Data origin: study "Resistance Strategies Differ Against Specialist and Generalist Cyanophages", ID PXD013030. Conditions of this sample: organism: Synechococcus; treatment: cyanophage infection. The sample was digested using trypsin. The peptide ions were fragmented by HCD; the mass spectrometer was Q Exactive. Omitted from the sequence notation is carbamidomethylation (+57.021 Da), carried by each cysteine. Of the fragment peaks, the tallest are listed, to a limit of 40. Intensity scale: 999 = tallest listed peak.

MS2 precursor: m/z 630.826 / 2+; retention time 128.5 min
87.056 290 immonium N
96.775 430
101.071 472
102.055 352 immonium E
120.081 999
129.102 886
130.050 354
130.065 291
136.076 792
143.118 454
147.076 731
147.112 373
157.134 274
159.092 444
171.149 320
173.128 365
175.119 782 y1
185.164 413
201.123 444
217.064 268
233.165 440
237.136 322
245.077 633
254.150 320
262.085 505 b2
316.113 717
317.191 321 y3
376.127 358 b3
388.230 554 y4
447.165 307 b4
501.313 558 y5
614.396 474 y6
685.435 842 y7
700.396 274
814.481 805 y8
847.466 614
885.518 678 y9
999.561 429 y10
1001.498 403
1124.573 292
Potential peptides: {"M(+15.99)NNAEALLAAAR": "90%"}
Mods: oxidation on M1; Calculated monoisotopic mass: 1259.6292 Da; Cleavages seen: 9 of 11; Precursor neutral mass: 1259.637 Da; Stretches of unproven order: M1-N2